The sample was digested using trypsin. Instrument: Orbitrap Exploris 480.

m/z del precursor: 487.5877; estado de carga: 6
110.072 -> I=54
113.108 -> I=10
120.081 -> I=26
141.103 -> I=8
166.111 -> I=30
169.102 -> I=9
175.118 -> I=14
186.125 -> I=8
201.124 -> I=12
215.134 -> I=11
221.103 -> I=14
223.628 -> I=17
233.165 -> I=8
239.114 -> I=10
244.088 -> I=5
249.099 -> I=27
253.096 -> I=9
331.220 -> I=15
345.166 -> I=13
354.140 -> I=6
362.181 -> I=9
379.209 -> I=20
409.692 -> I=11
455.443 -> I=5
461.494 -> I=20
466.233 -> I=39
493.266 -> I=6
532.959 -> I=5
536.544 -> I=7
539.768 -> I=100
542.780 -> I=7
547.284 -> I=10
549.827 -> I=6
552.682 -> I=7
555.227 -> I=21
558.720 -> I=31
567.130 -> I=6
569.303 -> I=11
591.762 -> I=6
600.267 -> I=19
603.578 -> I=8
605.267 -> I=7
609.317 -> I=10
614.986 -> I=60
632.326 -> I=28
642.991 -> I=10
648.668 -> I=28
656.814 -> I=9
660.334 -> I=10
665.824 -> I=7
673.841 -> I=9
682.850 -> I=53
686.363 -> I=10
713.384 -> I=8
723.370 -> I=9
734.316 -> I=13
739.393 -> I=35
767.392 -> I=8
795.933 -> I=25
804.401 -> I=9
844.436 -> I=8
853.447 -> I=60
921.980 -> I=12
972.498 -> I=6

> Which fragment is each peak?
175.118 (y(1)), 331.220 (y(2)), 166.111 (y(2)^2+), 223.628 (y(3)^2+), 345.166 (y(5)^2+), 409.692 (y(6)^2+), 466.233 (y(7)^2+), 539.768 (y(8)^2+), 632.326 (y(9)^2+), 682.850 (y(10)^2+), 739.393 (y(11)^2+), 493.266 (y(11)^3+), 795.933 (y(12)^2+), 853.447 (y(13)^2+), 569.303 (y(13)^3+), 972.498 (y(15)^2+), 648.668 (y(15)^3+), 686.363 (y(16)^3+), 767.392 (y(18)^3+), 379.209 (b(3)), 665.824 (b(11)^2+), 673.841 (y(10)-H2O^2+), 844.436 (y(13)-H2O^2+), 362.181 (b(3)-NH3), 656.814 (b(11)-H2O^2+), 221.103 (internal-TH-H2O), 239.114 (internal-TH), 253.096 (internal-HD), 354.140 (internal-THD), 110.072 (imm. H), 120.081 (imm. F)

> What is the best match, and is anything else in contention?
  LQHLENELTHDIITK[+57.0215]FLENEDRR (90%)

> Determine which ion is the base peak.
That's y(8)^2+ at m/z 539.768, in other words the last 8 residues (FLENEDRR), charge 2+.

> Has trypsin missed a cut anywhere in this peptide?
1, namely after R22.

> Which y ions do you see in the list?
y1, y2, y3, y5, y6, y7, y8, y9, y10, y11, y12, y13, y15, y16 and y18.